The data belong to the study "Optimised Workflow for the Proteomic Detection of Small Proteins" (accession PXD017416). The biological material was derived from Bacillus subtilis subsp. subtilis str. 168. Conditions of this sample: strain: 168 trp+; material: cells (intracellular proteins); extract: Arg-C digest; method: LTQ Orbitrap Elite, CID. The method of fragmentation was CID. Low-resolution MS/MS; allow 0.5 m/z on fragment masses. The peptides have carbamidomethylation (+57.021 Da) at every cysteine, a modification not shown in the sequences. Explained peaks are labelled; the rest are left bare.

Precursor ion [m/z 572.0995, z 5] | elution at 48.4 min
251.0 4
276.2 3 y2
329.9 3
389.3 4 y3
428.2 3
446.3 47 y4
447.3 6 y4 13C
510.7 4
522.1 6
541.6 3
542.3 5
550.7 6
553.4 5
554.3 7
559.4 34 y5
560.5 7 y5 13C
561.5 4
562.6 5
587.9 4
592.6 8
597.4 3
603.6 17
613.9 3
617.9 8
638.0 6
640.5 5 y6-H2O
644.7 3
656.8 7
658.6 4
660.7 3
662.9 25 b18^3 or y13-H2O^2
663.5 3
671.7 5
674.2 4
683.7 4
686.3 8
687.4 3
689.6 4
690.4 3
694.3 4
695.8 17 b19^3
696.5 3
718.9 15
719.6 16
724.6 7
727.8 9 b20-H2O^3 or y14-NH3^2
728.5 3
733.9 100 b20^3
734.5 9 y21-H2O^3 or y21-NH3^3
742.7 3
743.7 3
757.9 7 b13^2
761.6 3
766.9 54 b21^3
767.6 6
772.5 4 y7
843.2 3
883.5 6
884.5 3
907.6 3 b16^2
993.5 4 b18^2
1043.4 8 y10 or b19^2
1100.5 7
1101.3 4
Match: MNQKHSSDFVVIKAVEDGVNVIGLTR
Chance of being right: 90%
PTMs: none; Formula: C124H206N36O39S; Monoisotopic mass: 2855.4964 Da; Bond coverage: 9 of 25; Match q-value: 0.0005; Protein: Transcription attenuation protein MtrB (mtrB, P19466); Taxon: Bacillus subtilis